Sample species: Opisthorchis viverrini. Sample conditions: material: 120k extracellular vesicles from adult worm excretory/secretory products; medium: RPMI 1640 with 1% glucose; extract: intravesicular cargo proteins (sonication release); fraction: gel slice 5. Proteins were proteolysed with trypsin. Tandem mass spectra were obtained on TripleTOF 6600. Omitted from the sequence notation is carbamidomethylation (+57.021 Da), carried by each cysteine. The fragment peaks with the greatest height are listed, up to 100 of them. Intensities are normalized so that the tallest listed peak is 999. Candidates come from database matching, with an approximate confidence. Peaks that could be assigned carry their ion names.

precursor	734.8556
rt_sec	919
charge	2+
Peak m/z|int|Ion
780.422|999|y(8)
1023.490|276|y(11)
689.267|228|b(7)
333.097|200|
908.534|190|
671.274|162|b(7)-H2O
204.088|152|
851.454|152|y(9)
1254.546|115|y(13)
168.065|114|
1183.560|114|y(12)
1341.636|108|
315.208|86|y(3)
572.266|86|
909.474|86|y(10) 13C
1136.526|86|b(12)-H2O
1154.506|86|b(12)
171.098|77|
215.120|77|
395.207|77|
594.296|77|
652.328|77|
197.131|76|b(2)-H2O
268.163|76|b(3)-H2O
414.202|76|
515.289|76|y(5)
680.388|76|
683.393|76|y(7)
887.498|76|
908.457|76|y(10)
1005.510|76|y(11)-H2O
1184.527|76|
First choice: LTACDGAPPAEAPAK, probability 99%
PTMs: only the fixed ones
Chemical formula: C62H101N17O22S
Calculated mass: 1467.7028 Da
Bonds covered: 9 of 14
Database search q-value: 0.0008
Neutral mass: 1467.697 Da
Order not shown by the fragments: L1-T2, P9-A10, E11-A12, P13-K15